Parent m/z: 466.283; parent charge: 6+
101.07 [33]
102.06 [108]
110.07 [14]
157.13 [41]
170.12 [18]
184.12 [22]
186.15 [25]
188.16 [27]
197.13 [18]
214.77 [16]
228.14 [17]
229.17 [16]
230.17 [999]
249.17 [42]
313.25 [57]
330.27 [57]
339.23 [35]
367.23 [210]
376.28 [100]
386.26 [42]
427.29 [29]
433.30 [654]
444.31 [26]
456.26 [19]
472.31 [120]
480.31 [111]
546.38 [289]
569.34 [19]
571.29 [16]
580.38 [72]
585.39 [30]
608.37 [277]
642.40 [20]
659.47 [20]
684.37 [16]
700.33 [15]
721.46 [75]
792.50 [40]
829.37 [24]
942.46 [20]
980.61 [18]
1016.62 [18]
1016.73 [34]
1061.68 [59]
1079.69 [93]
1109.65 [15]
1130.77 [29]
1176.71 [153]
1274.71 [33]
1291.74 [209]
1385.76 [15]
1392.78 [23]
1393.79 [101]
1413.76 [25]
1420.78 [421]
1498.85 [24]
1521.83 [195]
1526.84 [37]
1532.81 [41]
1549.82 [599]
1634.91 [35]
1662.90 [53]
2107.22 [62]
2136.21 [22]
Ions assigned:
* 376.28 = y1
* 433.30 = y2
* 546.38 = y3
* 659.47 = y4
* 1016.73 = y5
* 1130.77 = y6
* 367.23 = b1
* 184.12 = b1^2
* 480.31 = b2
* 608.37 = b3
* 721.46 = b4
* 792.50 = b5
* 1061.68 = b7
* 1176.71 = b8
* 1291.74 = b9
* 1420.78 = b10
* 1549.82 = b11
* 1662.90 = b12
* 1274.71 = b9-NH3
* 339.23 = a1
* 580.38 = a3
* 1392.78 = a10
* 1521.83 = a11
* 1634.91 = a12
* 228.14 = int(LN)
* 444.31 = int(NK(tmt)-CO)
* 456.26 = int(AIRN(deam))
* 472.31 = int(NK(tmt))
* 585.39 = int(LNK(tmt))
* 101.07 = imm. Q
* 102.06 = imm. E
* 110.07 = imm. H
* 230.17 = tag ion
Top candidate: (tmt)-HLQLAIRN(deam)DEELNK(tmt)LLGK(tmt)
Certainty: secure, 98%
Competing matches: nothing close
Mods: a TMT 6/10/11-plex tag on the N-terminus, deamidation on N8, a TMT 6/10/11-plex tag on K14 and a TMT 6/10/11-plex tag on K18
Formula: C116[13C]12H217N30[15N]3O35
Calculated monoisotopic mass: 2791.6528 Da
Explained intensity: 84%
Cleavages seen: 16 of 17
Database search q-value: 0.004
Observed mass: 2791.654 Da

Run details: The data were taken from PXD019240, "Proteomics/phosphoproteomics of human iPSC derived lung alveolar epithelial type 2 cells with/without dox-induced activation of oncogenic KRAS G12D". The sample was taken from Homo sapiens. Sample details: strain: iPSC line with NKX2-1 GFP and SFTPC tdTomato reporters; material: iPSC-derived alveolar epithelial type 2 cells; genotype: doxycycline-inducible KRAS G12D in AAVS1; extract: whole proteome; tmt mix: doxycycline vs vehicle. Digestion protease: trypsin. Note that the instrument was Q Exactive HF-X. These are deconvoluted peaks, so an ion of higher charge, the precursor included, can appear at its 1+ m/z.